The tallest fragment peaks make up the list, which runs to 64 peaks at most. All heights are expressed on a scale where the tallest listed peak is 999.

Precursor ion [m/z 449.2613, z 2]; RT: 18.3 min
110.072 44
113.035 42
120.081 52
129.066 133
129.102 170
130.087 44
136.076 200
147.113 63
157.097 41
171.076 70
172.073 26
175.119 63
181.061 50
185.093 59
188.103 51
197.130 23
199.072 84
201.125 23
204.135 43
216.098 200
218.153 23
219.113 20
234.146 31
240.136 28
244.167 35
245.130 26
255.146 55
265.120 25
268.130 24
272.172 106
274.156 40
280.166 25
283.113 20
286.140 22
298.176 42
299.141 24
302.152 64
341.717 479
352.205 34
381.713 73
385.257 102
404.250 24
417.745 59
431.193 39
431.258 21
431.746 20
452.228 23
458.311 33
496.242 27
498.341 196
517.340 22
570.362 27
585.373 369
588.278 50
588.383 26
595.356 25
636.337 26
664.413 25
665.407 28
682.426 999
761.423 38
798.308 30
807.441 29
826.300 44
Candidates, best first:
* TNPSLLPR - firm
PTMs: none
Formula: C39H68N12O12
Precursor mass error: +0.1 ppm
From protein: Phosphoribosylformylglycinamidine synthase subunit PurL (purL, Q6M0T9)
Measured neutral mass: 896.508 Da
Residues the ladder does not order: T1-N2
Fragment ions: 175.119 [y1], 272.172 [y2], 385.257 [y3], 498.341 [y4], 585.373 [y5], 682.426 [y6], 341.717 [y6^2], 216.098 [b2], 255.146 [y2-NH3], 664.413 [y6-H2O], 199.072 [b2-NH3], 496.242 [b5-NH3], 188.103 [a2], 157.097 [internal PS-CO], 185.093 [internal PS], 201.125 [internal SL], 280.166 [internal PSL-H2O], 298.176 [internal PSL]

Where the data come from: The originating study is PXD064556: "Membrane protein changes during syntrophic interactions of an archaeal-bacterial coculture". The study covers Nitratidesulfovibrio vulgaris str. Hildenborough and Methanococcus maripaludis S2. Conditions of this sample: treatment: monoculture; material: whole cells; medium: CCMA medium, anaerobic, 37 °C; time: stationary phase. The protease here was trypsin. Acquired on Orbitrap Exploris 480 with HCD.